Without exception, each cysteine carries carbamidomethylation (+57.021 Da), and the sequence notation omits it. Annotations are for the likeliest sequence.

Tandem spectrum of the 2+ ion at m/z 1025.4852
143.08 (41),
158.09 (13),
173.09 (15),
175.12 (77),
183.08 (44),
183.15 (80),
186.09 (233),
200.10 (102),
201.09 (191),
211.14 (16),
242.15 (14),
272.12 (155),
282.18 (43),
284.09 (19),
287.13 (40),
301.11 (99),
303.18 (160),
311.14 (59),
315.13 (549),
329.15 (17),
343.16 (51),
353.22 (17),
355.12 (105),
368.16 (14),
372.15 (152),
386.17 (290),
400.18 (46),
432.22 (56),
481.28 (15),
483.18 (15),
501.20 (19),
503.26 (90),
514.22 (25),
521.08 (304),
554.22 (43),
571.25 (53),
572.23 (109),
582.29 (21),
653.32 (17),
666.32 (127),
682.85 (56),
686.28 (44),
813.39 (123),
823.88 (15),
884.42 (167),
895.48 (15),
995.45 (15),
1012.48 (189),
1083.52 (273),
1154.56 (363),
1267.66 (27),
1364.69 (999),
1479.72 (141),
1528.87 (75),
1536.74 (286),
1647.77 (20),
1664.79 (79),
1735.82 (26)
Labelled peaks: {"internal AA": 143.08, "a2": 158.09, "internal AE-28": 173.09, "y1": 175.12, "internal AE-18": 183.08, "internal PI-28": 183.15, "b2": 186.09, "internal AQ": 200.10, "internal AE": 201.09, "internal PI": 211.14, "internal AEA": 272.12, "internal PIA": 282.18, "a3": 287.13, "internal QGD": 301.11, "y3": 303.18, "internal EAQ-18": 311.14, "b3": 315.13, "internal EAQ": 329.15, "internal PIAA": 353.22, "b4-18": 368.16, "internal AQGD": 372.15, "b4": 386.17, "internal AEAQ": 400.18, "y4": 432.22, "internal PIAAQ": 481.28, "y5": 503.26, "b5": 514.22, "b6-17": 554.22, "b6": 571.25, "y6": 666.32, "y13^2": 682.85, "b7": 686.28, "y7": 813.39, "y8": 884.42, "y9-17": 995.45, "y9": 1012.48, "y10": 1083.52, "y11": 1154.56, "y13": 1364.69, "y14": 1479.72, "y15": 1536.74, "y16-17": 1647.77, "y16": 1664.79}
ID: (carb)-AAEAQGDPIAAQAFYAEGAR, probability 0.80; something else, probability 0.20
Precursor neutral mass: 2048.956 Da

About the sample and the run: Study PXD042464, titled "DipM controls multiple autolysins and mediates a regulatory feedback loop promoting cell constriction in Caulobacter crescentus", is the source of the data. organism=Caulobacter vibrioides. Conditions of this sample: strain: NA1000 derivative; material: cells; extract: anti-FLAG co-immunoprecipitation after formaldehyde crosslinking. Protease for the digest: trypsin. Run on Q Exactive Plus, fragmented with HCD.